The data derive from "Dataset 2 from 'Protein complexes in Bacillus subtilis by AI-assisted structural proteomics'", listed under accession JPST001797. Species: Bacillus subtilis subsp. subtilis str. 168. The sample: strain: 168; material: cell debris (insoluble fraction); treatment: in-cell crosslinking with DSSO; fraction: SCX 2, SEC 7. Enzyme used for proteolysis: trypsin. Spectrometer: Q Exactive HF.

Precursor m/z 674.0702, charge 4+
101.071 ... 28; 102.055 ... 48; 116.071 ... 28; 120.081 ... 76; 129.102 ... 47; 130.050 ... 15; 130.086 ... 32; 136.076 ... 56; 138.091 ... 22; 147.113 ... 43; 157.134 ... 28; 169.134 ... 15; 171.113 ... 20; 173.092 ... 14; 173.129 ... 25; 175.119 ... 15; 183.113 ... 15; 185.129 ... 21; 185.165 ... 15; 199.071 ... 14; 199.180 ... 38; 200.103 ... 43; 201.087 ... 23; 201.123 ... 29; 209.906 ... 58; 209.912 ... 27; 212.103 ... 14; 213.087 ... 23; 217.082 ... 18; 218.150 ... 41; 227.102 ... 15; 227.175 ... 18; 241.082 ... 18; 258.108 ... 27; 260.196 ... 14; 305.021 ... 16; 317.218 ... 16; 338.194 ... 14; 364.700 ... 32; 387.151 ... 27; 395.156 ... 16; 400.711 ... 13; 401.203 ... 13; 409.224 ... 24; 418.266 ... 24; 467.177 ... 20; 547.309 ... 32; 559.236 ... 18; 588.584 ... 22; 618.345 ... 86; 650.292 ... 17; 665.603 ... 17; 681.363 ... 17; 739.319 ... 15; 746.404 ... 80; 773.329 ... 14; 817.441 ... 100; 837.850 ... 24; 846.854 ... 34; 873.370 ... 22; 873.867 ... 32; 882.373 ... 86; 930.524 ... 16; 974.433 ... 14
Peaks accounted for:
a1 101.071
imm. E 102.055
imm. F 120.081
y1-H2O 129.102
y1-NH3 130.086
imm. Y 136.076
y1 147.113
int. AL-CO 157.134
int. VA 171.113
int. EA-CO 173.092
int. AL 185.129
int. TD-H2O 199.071
int. AQ 200.103
int. EA 201.087
y2-NH3 201.123
int. TD 217.082
y2 218.150
int. EP 227.102
b2-NH3 241.082
b2 258.108
y3 317.218
y7-H2O++ 364.700
b3 387.151
y8-NH3++ 400.711
int. SEAL 401.203
y8++ 409.224
y4 418.266
b4-NH3 467.177
y5 547.309
y6 618.345
y7 746.404
b13-H2O++ 773.329
y8 817.441
b14-H2O++ 837.850
b14++ 846.854
b15-H2O++ 873.370
b15-NH3++ 873.867
b15++ 882.373
y9 930.524
b17++ 974.433
Best candidate: QEEPLFTDHEYSSEALAQAETVAK - 0.99
Chemical formula: C117H177N29O44
Mass error: +0.5 ppm
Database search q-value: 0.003